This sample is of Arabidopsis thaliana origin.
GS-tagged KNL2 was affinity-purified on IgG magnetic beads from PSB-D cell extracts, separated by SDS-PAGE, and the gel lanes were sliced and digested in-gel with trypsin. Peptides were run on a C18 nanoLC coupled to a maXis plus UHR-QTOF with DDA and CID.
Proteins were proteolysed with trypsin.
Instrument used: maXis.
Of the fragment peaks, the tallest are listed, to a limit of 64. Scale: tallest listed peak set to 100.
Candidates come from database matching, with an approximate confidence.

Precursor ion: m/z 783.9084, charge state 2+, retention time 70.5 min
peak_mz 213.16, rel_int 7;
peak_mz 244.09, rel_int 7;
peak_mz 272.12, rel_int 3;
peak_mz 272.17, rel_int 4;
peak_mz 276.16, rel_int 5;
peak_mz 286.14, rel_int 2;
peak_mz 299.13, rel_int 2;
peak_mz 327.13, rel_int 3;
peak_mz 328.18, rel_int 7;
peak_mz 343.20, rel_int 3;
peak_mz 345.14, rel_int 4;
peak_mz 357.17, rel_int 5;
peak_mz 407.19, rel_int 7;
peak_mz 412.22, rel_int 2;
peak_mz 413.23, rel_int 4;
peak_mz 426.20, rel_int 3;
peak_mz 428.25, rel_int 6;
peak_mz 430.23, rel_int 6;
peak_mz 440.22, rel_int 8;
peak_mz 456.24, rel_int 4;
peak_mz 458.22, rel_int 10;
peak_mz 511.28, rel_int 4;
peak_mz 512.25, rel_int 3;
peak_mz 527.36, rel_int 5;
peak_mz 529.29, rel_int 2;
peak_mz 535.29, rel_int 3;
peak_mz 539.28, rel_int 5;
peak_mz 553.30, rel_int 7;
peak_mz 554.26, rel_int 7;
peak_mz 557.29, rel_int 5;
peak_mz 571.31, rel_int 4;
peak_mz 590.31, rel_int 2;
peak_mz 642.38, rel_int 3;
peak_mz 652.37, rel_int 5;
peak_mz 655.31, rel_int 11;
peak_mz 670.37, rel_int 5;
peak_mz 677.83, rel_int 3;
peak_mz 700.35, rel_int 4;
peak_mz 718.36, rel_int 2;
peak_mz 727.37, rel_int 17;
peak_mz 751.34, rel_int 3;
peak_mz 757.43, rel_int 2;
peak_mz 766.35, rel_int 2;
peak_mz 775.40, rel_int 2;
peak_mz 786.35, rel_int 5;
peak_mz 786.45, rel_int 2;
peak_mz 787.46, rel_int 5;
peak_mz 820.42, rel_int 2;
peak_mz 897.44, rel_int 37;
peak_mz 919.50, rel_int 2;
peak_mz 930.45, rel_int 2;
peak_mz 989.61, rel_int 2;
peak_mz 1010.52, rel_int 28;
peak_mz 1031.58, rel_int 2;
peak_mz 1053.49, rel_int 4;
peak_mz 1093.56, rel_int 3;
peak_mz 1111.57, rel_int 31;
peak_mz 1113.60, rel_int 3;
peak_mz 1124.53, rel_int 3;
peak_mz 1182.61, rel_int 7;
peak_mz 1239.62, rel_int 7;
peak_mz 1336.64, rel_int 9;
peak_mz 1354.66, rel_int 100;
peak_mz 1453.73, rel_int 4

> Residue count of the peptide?
14 residues long.

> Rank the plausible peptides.
1. IVN[+0.9840]GATLIETFMEK (very strong)

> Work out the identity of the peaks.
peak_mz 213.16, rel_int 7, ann b2;
peak_mz 244.09, rel_int 7, ann internal-N[+0.9840]GA;
peak_mz 272.12, rel_int 3, ann n/a;
peak_mz 272.17, rel_int 4, ann n/a;
peak_mz 276.16, rel_int 5, ann y2;
peak_mz 286.14, rel_int 2, ann n/a;
peak_mz 299.13, rel_int 2, ann n/a;
peak_mz 327.13, rel_int 3, ann n/a;
peak_mz 328.18, rel_int 7, ann b3;
peak_mz 343.20, rel_int 3, ann internal-GATL;
peak_mz 345.14, rel_int 4, ann internal-N[+0.9840]GAT;
peak_mz 357.17, rel_int 5, ann n/a;
peak_mz 407.19, rel_int 7, ann y3;
peak_mz 412.22, rel_int 2, ann n/a;
peak_mz 413.23, rel_int 4, ann n/a;
peak_mz 426.20, rel_int 3, ann n/a;
peak_mz 428.25, rel_int 6, ann a5;
peak_mz 430.23, rel_int 6, ann n/a;
peak_mz 440.22, rel_int 8, ann y7-H2O++;
peak_mz 456.24, rel_int 4, ann b5;
peak_mz 458.22, rel_int 10, ann n/a;
peak_mz 511.28, rel_int 4, ann n/a;
peak_mz 512.25, rel_int 3, ann n/a;
peak_mz 527.36, rel_int 5, ann n/a;
peak_mz 529.29, rel_int 2, ann a6;
peak_mz 535.29, rel_int 3, ann n/a;
peak_mz 539.28, rel_int 5, ann b6-H2O;
peak_mz 553.30, rel_int 7, ann n/a;
peak_mz 554.26, rel_int 7, ann y4;
peak_mz 557.29, rel_int 5, ann b6;
peak_mz 571.31, rel_int 4, ann n/a;
peak_mz 590.31, rel_int 2, ann n/a;
peak_mz 642.38, rel_int 3, ann a7;
peak_mz 652.37, rel_int 5, ann b7-H2O;
peak_mz 655.31, rel_int 11, ann y5;
peak_mz 670.37, rel_int 5, ann b7;
peak_mz 677.83, rel_int 3, ann y12++;
peak_mz 700.35, rel_int 4, ann n/a;
peak_mz 718.36, rel_int 2, ann y13-H2O++;
peak_mz 727.37, rel_int 17, ann y13++;
peak_mz 751.34, rel_int 3, ann n/a;
peak_mz 757.43, rel_int 2, ann n/a;
peak_mz 766.35, rel_int 2, ann y6-H2O;
peak_mz 775.40, rel_int 2, ann p-NH3++;
peak_mz 786.35, rel_int 5, ann n/a;
peak_mz 786.45, rel_int 2, ann n/a;
peak_mz 787.46, rel_int 5, ann n/a;
peak_mz 820.42, rel_int 2, ann n/a;
peak_mz 897.44, rel_int 37, ann y7;
peak_mz 919.50, rel_int 2, ann n/a;
peak_mz 930.45, rel_int 2, ann n/a;
peak_mz 989.61, rel_int 2, ann n/a;
peak_mz 1010.52, rel_int 28, ann y8;
peak_mz 1031.58, rel_int 2, ann n/a;
peak_mz 1053.49, rel_int 4, ann n/a;
peak_mz 1093.56, rel_int 3, ann y9-H2O;
peak_mz 1111.57, rel_int 31, ann y9;
peak_mz 1113.60, rel_int 3, ann n/a;
peak_mz 1124.53, rel_int 3, ann n/a;
peak_mz 1182.61, rel_int 7, ann y10;
peak_mz 1239.62, rel_int 7, ann y11;
peak_mz 1336.64, rel_int 9, ann y12-H2O;
peak_mz 1354.66, rel_int 100, ann y12;
peak_mz 1453.73, rel_int 4, ann y13